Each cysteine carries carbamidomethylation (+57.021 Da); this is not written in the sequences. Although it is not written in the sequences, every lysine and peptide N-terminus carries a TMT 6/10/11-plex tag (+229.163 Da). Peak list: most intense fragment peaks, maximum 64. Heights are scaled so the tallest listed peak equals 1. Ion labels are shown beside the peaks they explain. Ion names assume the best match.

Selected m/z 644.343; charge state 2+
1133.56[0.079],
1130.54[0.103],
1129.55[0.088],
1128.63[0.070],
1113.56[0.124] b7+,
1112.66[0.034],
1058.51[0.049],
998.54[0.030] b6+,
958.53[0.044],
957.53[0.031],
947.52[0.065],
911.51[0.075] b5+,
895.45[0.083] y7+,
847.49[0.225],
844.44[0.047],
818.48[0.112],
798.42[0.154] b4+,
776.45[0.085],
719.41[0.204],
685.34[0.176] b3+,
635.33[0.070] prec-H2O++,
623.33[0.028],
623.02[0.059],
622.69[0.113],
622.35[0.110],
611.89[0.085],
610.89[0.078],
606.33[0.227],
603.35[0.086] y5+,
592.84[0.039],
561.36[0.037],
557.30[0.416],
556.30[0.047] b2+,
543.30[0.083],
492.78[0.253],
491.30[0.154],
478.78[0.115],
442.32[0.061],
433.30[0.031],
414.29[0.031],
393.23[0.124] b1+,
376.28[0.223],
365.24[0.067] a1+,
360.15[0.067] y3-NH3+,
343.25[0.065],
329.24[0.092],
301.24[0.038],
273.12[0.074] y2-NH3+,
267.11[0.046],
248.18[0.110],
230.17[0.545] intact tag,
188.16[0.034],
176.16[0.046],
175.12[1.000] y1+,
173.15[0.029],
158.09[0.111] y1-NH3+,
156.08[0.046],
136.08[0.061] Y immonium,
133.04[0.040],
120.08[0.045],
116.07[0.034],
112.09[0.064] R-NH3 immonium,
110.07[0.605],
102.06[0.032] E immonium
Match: YYELLSDR
Match probability: 99%
Chemical formula: C56[13C]4H91N12[15N]O18 | Intensity explained: 39% | From protein: Tyrosine--tRNA ligase (tyrS, A0A6P1ZFN9) | Species: Oceanidesulfovibrio marinus | Measured neutral mass: 1286.671 Da

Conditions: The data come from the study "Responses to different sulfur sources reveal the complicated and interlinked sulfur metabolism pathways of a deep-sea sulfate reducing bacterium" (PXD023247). Organism of origin: Oceanidesulfovibrio marinus. The proteins were cleaved with trypsin. The spectra come from Q Exactive Plus, and fragmentation was by HCD.